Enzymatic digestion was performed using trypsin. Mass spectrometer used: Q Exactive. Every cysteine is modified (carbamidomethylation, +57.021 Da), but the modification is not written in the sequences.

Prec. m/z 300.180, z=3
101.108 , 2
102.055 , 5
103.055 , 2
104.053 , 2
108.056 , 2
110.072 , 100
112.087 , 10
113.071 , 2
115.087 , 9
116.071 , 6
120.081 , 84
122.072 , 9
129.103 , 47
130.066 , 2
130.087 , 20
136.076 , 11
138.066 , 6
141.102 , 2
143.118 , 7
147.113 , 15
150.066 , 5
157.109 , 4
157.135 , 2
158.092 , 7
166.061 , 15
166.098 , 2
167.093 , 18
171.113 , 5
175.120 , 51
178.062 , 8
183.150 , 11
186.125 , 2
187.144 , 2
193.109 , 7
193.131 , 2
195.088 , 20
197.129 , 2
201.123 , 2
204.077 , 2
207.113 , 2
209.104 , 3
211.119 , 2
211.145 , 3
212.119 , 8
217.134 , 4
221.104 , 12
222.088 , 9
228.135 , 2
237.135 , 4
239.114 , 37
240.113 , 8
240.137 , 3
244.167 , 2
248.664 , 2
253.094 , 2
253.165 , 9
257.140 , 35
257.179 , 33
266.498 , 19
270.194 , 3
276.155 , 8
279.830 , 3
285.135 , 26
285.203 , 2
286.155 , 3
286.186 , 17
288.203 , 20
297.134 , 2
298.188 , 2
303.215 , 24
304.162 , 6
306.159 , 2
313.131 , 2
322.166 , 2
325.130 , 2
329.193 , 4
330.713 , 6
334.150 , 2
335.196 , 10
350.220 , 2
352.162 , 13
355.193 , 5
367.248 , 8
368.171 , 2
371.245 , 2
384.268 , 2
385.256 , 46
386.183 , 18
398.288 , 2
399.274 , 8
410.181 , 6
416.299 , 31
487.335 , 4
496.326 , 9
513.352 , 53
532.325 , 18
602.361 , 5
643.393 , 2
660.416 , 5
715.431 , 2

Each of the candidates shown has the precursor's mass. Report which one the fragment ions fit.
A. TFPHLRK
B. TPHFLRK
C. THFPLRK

C. The counts of b and y ions that match are 3 for A, 3 for B and 9 for C.

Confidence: high, 99%
Peak annotations: 101.108 (immonium K), 110.072 (immonium H), 112.087 (immonium R-NH3), 120.081 (immonium F), 129.103 (y1-H2O), 130.087 (y1-NH3), 147.113 (y1), 183.150 (PL-CO internal), 211.119 (a2), 211.145 (PL internal), 221.104 (b2-H2O), 239.114 (b2), 248.664 (y4-NH3^2), 257.140 (HF-CO internal), 257.179 (y4^2), 266.498 (y6^3), 270.194 (LR internal), 285.135 (HF internal), 285.203 (y2-H2O), 286.186 (y2-NH3), 303.215 (y2), 330.713 (y5^2), 367.248 (PLR internal), 368.171 (b3-H2O), 386.183 (b3), 398.288 (y3-H2O), 399.274 (y3-NH3), 416.299 (y3), 496.326 (y4-NH3), 513.352 (y4), 643.393 (y5-NH3), 660.416 (y5)